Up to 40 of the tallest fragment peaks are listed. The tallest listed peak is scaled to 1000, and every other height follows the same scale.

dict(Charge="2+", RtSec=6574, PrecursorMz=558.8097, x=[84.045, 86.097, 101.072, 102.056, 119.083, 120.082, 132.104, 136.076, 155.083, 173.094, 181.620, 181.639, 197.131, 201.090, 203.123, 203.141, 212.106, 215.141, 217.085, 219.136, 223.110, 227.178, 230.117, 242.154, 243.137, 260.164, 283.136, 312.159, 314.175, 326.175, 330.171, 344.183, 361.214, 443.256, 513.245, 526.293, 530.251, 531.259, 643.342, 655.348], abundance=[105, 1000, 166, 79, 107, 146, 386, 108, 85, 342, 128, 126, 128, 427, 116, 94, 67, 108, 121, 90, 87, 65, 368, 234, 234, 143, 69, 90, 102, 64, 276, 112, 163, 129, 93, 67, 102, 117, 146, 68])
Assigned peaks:
mz,ion
132.104,y1+
260.164,y2+
361.214,y3+
201.090,b2+
314.175,b3+
530.251,b5+
643.342,b6+
242.154,y2-H2O+
243.137,y2-NH3+
344.183,y3-NH3+
173.094,a2+
197.131,int IT-H2O
212.106,int TQ-H2O
215.141,int IT
217.085,int SE
227.178,int LI
230.117,int TQ
312.159,int EIS-H2O
330.171,int EIS
443.256,int ISEL
84.045,imm(E-H2O)
86.097,imm(L/I)
101.072,imm(Q)
102.056,imm(E)
Assignment: AEISELITQL
Confidence in the match: 99%
Not ruled out: none
Modified residues: none | Theoretical neutral mass: 1115.6074 Da | Precursor mass error: -2.3 ppm | Share of listed intensity explained: 76% | Cleavages seen: 7 of 9 | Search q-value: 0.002 | Measured neutral mass: 1115.605 Da | Peptide ends: one end was not made by the enzyme

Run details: Taxon: Arabidopsis thaliana. The sample: genotype: DCS2 overexpression (YFP tag); treatment: immunoprecipitation bait DCS2 (YFP tag). Digestion of the proteins employed trypsin. Instrument = Orbitrap Fusion; fragmentation = HCD.